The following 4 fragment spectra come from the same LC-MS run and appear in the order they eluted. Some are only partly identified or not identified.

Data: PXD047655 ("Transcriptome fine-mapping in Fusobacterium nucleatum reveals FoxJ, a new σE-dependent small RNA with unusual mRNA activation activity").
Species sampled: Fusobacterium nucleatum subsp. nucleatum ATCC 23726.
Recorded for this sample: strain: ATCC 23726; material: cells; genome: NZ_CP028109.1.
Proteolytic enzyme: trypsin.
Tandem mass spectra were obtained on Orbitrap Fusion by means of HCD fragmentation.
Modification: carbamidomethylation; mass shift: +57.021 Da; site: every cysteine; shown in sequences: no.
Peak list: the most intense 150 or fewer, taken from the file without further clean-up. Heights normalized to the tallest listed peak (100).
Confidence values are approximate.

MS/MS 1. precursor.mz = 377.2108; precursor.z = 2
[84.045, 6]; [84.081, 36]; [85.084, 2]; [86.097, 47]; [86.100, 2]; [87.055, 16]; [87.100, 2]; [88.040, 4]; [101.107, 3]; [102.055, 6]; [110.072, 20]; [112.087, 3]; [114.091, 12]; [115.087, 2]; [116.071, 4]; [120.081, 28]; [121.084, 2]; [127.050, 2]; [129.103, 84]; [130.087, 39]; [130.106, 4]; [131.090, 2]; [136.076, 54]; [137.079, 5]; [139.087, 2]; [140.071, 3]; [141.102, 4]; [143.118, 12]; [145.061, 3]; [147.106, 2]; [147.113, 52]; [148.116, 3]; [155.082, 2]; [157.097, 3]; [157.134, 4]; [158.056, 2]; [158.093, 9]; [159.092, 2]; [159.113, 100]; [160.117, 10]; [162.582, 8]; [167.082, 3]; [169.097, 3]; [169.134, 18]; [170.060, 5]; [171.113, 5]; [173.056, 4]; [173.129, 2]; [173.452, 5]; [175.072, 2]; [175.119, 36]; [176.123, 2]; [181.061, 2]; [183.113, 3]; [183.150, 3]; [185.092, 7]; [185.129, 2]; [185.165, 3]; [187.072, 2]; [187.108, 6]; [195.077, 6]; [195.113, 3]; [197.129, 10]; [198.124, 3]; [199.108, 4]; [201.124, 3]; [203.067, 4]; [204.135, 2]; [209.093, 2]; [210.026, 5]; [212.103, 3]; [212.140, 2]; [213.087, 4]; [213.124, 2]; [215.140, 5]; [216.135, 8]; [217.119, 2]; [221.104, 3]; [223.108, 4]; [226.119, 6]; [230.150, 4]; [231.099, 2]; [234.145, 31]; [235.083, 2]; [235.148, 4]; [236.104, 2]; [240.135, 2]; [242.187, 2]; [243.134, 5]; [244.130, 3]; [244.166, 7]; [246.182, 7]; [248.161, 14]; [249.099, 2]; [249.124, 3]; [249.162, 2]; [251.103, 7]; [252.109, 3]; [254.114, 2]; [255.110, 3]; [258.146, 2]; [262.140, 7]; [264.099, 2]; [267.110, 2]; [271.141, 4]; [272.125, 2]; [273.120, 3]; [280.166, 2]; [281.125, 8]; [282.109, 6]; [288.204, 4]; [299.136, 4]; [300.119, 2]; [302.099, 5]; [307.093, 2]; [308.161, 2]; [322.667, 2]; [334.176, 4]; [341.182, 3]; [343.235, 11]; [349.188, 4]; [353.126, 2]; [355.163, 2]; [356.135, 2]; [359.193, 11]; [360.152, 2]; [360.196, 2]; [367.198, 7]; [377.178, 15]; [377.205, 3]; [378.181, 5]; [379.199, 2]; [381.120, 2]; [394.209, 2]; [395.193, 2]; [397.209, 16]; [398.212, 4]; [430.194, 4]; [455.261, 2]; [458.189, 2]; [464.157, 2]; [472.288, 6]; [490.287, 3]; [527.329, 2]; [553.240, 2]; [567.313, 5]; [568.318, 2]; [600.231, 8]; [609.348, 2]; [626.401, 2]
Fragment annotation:
| m/z | ion |
|---|---|
| 147.113 | y1 |
| 234.145 | y2 |
| 397.209 | y3 |
| 567.313 | y5 |
| 187.108 | b2 |
| 244.130 | b3 |
| 129.103 | y1-H2O |
| 130.087 | y1-NH3 |
| 217.119 | y2-NH3 |
| 379.199 | y3-H2O |
| 169.097 | b2-H2O |
| 226.119 | b3-H2O |
| 159.113 | a2 |
| 216.135 | a3 |
| 334.176 | int(GIY) |
| 84.081 | K-NH3 immonium |
| 86.097 | L/I immonium |
| 101.107 | K immonium |
| 136.076 | Y immonium |
| 85.084 | K-NH3 immonium isotope |
| 87.100 | L/I immonium isotope |
| 130.106 | y1-H2O isotope |
| 131.090 | y1-NH3 isotope |
| 137.079 | Y immonium isotope |
| 148.116 | y1 isotope |
| 160.117 | a2 isotope |
| 235.148 | y2 isotope |
| 398.212 | y3 isotope |
| 568.318 | y5 isotope |
Best hit: SVGIYSK
Chance of being right: 45%
Close rivals: SVGLYSK (prob. 45%)

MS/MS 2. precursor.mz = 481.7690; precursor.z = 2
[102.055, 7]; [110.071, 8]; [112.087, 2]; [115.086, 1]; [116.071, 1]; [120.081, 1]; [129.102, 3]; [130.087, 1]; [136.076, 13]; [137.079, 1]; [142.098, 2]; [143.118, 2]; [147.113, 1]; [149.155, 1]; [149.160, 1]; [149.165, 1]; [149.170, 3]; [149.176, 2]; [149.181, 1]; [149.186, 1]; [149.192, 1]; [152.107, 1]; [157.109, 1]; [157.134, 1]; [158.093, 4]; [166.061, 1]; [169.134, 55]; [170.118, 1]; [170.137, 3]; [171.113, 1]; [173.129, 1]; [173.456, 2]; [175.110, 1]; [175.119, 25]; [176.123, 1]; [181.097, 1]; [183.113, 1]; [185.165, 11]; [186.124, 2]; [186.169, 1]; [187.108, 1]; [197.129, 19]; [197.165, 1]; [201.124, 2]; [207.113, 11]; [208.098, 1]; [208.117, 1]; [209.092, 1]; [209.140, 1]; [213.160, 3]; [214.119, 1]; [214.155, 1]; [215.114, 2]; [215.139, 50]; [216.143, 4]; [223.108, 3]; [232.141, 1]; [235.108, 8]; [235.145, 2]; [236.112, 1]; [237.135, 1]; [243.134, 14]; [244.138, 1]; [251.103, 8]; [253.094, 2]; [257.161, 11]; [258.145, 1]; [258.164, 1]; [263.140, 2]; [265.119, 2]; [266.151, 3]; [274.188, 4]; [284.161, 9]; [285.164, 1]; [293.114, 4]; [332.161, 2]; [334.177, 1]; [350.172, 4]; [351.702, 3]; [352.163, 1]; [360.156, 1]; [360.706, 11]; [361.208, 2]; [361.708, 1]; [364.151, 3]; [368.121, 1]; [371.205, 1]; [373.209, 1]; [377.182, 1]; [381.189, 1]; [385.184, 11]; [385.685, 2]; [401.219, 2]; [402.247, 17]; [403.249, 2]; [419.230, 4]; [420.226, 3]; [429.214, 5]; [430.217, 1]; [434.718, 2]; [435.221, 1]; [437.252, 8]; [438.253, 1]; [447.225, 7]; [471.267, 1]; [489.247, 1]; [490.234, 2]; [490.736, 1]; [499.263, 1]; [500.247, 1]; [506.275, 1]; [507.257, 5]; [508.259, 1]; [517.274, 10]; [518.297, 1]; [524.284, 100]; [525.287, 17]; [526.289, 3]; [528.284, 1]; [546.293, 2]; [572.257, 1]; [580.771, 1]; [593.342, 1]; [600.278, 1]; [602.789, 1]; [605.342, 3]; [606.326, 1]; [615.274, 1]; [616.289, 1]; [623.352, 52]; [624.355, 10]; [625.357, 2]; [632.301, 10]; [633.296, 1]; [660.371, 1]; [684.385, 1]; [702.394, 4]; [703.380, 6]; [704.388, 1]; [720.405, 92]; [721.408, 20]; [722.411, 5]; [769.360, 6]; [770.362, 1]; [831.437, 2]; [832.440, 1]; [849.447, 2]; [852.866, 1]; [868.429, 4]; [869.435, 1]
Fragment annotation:
| m/z | ion |
|---|---|
| 175.119 | y1 |
| 274.188 | y2 |
| 437.252 | y3 |
| 524.284 | y4 |
| 623.352 | y5 |
| 720.405 | y6 |
| 360.706 | y6²⁺ |
| 849.447 | y7 |
| 243.134 | b2 |
| 157.109 | y1-H2O |
| 158.093 | y1-NH3 |
| 257.161 | y2-NH3 |
| 420.226 | y3-NH3 |
| 506.275 | y4-H2O |
| 507.257 | y4-NH3 |
| 605.342 | y5-H2O |
| 606.326 | y5-NH3 |
| 702.394 | y6-H2O |
| 703.380 | y6-NH3 |
| 351.702 | y6-H2O²⁺ |
| 831.437 | y7-H2O |
| 215.139 | a2 |
| 169.134 | int(PV-CO) |
| 187.108 | int(VS) |
| 197.129 | int(PV) |
| 223.108 | int(SY-CO) |
| 235.145 | int(YV-CO) |
| 251.103 | int(SY) |
| 263.140 | int(YV) |
| 266.151 | int(PVS-H2O) |
| 284.161 | int(PVS) |
| 332.161 | int(VSY-H2O) |
| 350.172 | int(VSY) |
| 447.225 | int(PVSY) |
| 546.293 | int(PVSYV) |
| 102.055 | E immonium |
| 112.087 | R-NH3 immonium |
| 136.076 | Y immonium |
| 137.079 | Y immonium isotope |
| 170.137 | int(PV-CO) isotope |
| 176.123 | y1 isotope |
| 216.143 | a2 isotope |
| 244.138 | b2 isotope |
| 258.164 | y2-NH3 isotope |
| 285.164 | int(PVS) isotope |
| 361.208 | y6²⁺ isotope |
| 361.708 | y6²⁺ 2nd isotope |
| 438.253 | y3 isotope |
| 508.259 | y4-NH3 isotope |
| 525.287 | y4 isotope |
| 526.289 | y4 2nd isotope |
| 624.355 | y5 isotope |
| 625.357 | y5 2nd isotope |
| 704.388 | y6-NH3 isotope |
| 721.408 | y6 isotope |
| 722.411 | y6 2nd isotope |
| 832.440 | y7-H2O isotope |
Best hit: LEPVSYVR
Chance of being right: 99%
Molecular formula: C44H71N11O13 | Theoretical neutral mass: 961.5233 Da | Residues whose order the peaks leave open: none

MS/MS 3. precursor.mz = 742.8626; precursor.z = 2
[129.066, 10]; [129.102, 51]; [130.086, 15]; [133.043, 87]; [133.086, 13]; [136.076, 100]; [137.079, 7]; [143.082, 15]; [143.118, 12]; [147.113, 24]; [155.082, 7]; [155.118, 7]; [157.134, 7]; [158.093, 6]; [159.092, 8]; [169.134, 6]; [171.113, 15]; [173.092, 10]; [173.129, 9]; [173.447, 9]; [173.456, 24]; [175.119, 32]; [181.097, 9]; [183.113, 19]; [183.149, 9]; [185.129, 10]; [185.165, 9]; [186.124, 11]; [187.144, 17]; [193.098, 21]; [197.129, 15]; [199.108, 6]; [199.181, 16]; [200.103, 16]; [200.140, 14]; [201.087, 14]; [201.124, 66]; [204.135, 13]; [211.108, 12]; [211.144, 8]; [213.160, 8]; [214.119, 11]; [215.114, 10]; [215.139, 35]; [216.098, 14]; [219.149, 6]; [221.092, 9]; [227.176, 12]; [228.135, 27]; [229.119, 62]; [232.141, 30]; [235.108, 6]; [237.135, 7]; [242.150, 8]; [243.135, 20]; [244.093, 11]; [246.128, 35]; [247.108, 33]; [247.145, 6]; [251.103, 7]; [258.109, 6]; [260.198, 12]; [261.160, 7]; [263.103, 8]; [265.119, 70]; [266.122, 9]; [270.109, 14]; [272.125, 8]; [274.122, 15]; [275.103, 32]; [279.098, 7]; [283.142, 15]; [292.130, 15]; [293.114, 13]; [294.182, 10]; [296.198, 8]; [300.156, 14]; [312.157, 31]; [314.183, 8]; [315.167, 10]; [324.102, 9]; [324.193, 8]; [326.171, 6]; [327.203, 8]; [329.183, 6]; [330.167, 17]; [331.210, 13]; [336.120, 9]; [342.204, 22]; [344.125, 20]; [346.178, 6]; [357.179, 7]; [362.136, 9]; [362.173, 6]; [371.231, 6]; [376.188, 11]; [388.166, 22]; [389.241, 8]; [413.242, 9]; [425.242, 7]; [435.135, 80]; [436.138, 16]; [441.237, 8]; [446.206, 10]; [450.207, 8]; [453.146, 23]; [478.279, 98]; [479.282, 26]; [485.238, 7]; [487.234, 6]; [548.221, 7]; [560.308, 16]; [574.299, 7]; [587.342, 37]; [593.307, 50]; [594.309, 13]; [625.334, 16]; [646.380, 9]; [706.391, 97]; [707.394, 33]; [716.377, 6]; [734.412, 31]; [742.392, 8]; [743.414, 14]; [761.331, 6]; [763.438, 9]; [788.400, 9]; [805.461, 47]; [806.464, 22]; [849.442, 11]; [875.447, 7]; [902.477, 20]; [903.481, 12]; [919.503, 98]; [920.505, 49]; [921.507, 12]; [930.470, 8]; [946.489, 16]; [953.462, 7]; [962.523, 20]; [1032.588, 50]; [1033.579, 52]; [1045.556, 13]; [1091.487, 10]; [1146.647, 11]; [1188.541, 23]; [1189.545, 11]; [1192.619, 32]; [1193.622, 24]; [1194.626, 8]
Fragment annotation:
| m/z | ion |
|---|---|
| 175.119 | y1 |
| 232.141 | y2 |
| 331.210 | y3 |
| 478.279 | y4 |
| 593.307 | y5 |
| 706.391 | y6 |
| 805.461 | y7 |
| 919.503 | y8 |
| 1032.588 | y9 |
| 1192.619 | y10 |
| 293.114 | b2 |
| 453.146 | b3 |
| 158.093 | y1-NH3 |
| 215.114 | y2-NH3 |
| 314.183 | y3-NH3 |
| 902.477 | y8-NH3 |
| 275.103 | b2-H2O |
| 435.135 | b3-H2O |
| 548.221 | b4-H2O |
| 761.331 | b6-H2O |
| 265.119 | a2 |
| 327.203 | int(LNV) |
| 362.173 | int(DFV) |
| 376.188 | int(LDF) |
| 388.166 | int(CLN) |
| 487.234 | int(CLNV) |
| 133.043 | C(cam) immonium |
| 136.076 | Y immonium |
| 137.079 | Y immonium isotope |
| 266.122 | a2 isotope |
| 436.138 | b3-H2O isotope |
| 479.282 | y4 isotope |
| 594.309 | y5 isotope |
| 707.394 | y6 isotope |
| 806.464 | y7 isotope |
| 903.481 | y8-NH3 isotope |
| 920.505 | y8 isotope |
| 921.507 | y8 2nd isotope |
| 1193.622 | y10 isotope |
| 1194.626 | y10 2nd isotope |
Best hit: EYCLNVLDFVGR
Chance of being right: 99%
Molecular formula: C66H101N17O20S | Theoretical neutral mass: 1483.7129 Da | Residues whose order the peaks leave open: E1-Y2

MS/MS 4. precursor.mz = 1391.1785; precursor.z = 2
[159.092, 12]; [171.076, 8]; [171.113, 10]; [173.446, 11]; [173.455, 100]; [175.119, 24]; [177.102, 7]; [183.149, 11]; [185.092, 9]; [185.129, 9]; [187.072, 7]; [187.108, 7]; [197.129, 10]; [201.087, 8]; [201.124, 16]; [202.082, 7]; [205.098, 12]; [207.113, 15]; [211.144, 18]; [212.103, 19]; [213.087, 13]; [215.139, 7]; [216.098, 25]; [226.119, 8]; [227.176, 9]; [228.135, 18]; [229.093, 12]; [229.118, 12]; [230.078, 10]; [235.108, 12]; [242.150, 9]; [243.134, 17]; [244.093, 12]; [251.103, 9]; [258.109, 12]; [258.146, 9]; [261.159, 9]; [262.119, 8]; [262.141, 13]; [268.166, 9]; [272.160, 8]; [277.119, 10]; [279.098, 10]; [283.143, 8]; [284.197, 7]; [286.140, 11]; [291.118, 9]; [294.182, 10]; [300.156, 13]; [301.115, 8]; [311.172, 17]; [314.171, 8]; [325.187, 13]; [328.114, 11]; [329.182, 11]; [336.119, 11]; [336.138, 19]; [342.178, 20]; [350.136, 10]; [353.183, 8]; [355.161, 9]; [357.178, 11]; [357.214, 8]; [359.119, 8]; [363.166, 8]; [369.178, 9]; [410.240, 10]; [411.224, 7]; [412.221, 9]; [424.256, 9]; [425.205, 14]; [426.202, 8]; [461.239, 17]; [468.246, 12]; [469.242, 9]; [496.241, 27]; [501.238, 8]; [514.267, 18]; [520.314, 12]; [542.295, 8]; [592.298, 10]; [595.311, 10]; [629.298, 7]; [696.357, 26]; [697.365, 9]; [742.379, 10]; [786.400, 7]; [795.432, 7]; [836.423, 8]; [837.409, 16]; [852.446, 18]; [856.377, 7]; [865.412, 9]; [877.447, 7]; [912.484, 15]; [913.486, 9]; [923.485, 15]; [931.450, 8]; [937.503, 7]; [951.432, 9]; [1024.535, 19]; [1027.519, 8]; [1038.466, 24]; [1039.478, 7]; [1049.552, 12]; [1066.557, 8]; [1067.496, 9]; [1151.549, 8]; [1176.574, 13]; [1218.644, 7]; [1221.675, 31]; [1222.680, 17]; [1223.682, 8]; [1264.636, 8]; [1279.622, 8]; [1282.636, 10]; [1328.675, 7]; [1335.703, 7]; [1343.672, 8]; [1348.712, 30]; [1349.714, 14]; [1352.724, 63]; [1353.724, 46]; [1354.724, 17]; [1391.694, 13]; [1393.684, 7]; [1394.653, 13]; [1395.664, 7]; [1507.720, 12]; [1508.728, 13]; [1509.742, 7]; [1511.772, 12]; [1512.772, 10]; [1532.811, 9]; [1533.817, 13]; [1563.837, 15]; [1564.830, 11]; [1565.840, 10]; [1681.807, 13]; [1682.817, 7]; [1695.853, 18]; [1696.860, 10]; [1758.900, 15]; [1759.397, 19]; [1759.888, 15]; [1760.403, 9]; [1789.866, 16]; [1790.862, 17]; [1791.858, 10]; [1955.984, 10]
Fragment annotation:
| m/z | ion |
|---|---|
| 262.141 | y2 |
| 425.205 | y3 |
| 496.241 | y4 |
| 595.311 | y5 |
| 696.357 | y6 |
| 795.432 | y7 |
| 852.446 | y8 |
| 923.485 | y9 |
| 1024.535 | y10 |
| 1348.712 | y13 |
| 1511.772 | y14 |
| 205.098 | b2 |
| 336.138 | b3 |
| 1038.466 | b10-H2O |
| 177.102 | a2 |
| 697.365 | y6 isotope |
| 1039.478 | b10-H2O isotope |
| 1349.714 | y13 isotope |
| 1512.772 | y14 isotope |
Best hit: GFMIGTTSNFVDYPNITAGVTVAYDK
Chance of being right: 90%
Molecular formula: C126H189N29O40S | Theoretical neutral mass: 2780.3367 Da | Residues whose order the peaks leave open: G1-F2, I4-D12, P14-I16, D25-K26